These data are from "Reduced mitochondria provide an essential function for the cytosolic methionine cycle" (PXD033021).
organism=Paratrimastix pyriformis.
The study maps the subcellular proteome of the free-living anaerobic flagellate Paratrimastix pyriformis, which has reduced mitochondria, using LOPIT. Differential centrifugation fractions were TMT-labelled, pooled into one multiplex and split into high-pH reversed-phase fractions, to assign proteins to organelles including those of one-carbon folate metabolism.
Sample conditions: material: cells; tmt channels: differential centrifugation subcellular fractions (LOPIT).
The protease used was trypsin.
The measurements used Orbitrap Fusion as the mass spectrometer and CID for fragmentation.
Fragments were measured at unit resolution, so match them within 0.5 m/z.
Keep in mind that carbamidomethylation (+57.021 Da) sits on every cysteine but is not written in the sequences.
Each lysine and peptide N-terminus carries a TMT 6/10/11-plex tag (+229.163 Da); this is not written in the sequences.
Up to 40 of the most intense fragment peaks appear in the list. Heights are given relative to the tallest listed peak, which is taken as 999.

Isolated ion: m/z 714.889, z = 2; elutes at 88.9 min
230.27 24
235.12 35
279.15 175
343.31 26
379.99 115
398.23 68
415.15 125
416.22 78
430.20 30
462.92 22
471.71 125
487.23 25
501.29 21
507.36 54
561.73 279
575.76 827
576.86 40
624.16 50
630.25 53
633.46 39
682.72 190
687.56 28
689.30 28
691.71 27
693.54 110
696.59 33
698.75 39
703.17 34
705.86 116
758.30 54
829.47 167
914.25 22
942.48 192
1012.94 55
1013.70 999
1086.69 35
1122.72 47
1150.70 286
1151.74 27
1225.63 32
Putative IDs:
1. LSAEQALAHPY (99%)
Formula: C62[13C]4H102N15[15N]O19
Bond coverage: 9 of 10
From protein: Mitogen-activated protein kinase (PAPYR_8005, A0ABQ8UBN5)
Position in protein: 292-302
Peptide ends: one end was not made by the enzyme
Order not fixed by the main ion series: P10-Y11
Ion assignments:
230.27 24 none
235.12 35 none
279.15 175 y2
343.31 26 b1
379.99 115 none
398.23 68 y3-H2O
415.15 125 none
416.22 78 none
430.20 30 b2
462.92 22 none
471.71 125 none
487.23 25 y4
501.29 21 b3
507.36 54 none
561.73 279 none
575.76 827 b9++
576.86 40 none
624.16 50 none
630.25 53 b4
633.46 39 none
682.72 190 none
687.56 28 none
689.30 28 none
691.71 27 none
693.54 110 none
696.59 33 none
698.75 39 none
703.17 34 none
705.86 116 precursor-H2O++
758.30 54 b5
829.47 167 b6
914.25 22 none
942.48 192 b7
1012.94 55 none
1013.70 999 b8
1086.69 35 y10
1122.72 47 a9
1150.70 286 b9
1151.74 27 b9 isotope
1225.63 32 none